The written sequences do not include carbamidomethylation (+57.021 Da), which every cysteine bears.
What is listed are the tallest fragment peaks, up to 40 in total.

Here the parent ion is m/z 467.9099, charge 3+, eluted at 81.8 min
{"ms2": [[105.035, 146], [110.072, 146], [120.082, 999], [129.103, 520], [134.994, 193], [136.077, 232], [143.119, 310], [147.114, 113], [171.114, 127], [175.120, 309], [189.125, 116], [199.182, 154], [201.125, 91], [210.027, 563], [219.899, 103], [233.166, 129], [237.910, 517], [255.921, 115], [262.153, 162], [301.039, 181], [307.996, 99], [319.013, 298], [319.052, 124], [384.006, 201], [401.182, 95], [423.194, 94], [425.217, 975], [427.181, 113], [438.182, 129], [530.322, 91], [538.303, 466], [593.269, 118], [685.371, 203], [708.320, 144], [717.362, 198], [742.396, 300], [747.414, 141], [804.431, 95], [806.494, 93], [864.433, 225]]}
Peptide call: FKGETPGFIYSR, probability 98%
Modifications: none; Formula: C66H96N16O18; Precursor mass error: -0.7 ppm; Share of listed intensity explained: 43%; Backbone bonds with an ion: 6 of 11; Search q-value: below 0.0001; Observed mass: 1400.708 Da
Fragment ions: Imm-F = 120.082, Imm-Y = 136.077, y(1) = 175.120, y(2) = 262.153, y(3) = 425.217, y(4) = 538.303, y(5) = 685.371, b(7) = 717.362, y(6) = 742.396, b(8) = 864.433

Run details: Proteins were cut into peptides with trypsin. The instrument in this experiment was Q Exactive.